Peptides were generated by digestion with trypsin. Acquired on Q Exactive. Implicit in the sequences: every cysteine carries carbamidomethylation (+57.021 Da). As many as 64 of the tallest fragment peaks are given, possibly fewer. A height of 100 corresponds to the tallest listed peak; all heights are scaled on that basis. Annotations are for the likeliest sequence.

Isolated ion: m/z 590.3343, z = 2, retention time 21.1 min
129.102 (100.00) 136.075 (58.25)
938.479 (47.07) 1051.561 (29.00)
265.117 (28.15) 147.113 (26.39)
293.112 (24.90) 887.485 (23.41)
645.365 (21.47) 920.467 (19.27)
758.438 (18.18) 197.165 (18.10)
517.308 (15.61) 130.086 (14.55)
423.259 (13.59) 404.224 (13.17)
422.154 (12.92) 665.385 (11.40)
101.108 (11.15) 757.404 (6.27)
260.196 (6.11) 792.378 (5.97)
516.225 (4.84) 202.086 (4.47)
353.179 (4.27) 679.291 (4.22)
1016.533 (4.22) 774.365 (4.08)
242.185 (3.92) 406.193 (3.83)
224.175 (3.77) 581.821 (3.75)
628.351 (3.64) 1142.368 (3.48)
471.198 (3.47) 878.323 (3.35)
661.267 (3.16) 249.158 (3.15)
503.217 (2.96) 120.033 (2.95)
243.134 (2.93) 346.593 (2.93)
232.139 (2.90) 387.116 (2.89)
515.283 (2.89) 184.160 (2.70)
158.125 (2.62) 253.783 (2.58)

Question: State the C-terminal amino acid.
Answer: That is lysine (K).

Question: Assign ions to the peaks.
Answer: 101.108 a1+, 129.102 y1-H2O+, 130.086 y1-NH3+, 136.075 imm(Y), 147.113 y1+, 224.175 b2-H2O+, 242.185 b2+, 243.134 internal-LE, 260.196 y2+, 265.117 internal-EY-CO, 293.112 internal-EY, 406.193 internal-LEY, 423.259 y3+, 515.283 b5+, 581.821 p-NH3++, 665.385 y5+, 757.404 b7+, 920.467 b8+, 938.479 y8+, 1016.533 b9-NH3+, 1051.561 y9+

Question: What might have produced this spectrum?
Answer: KLGTDLEYLK (99%)

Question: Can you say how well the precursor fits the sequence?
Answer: Theoretical m/z = 590.3346, thus error = -0.5 ppm.

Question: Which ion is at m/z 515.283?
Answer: That's b5+ at m/z 515.283, in other words the first 5 residues (KLGTD), charge 1+.

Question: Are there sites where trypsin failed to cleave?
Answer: 1 skipped, after K1.

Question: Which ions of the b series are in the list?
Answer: b2, b5, b7 and b8.